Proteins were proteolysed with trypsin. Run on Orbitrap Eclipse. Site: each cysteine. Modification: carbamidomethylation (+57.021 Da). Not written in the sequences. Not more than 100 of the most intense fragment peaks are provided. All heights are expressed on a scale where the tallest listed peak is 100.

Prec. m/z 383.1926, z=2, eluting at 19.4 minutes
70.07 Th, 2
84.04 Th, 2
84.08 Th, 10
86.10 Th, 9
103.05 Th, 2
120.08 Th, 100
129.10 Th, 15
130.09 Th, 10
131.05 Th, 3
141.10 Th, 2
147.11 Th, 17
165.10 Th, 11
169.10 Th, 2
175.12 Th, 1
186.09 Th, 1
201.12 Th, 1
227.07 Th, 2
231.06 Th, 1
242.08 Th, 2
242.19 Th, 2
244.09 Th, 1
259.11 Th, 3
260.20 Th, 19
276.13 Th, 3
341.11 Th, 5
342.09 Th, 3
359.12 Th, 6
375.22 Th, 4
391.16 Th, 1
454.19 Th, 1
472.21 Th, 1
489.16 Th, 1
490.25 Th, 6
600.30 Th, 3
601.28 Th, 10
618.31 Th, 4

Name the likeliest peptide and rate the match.
GADFDIK [0.95]

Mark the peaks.
147.11 [y1] | 260.20 [y2] | 375.22 [y3] | 244.09 [b3] | 391.16 [b4] | 129.10 [y1-18] | 130.09 [y1-17] | 242.19 [y2-18] | 84.08 [imm. K-17] | 86.10 [imm. L/I] | 120.08 [imm. F]

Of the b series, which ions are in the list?
b3 and b4.

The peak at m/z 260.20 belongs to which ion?
The signal at m/z 260.20 corresponds to y2, namely the last 2 residues (IK), charge 1+.

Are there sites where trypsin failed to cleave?
None.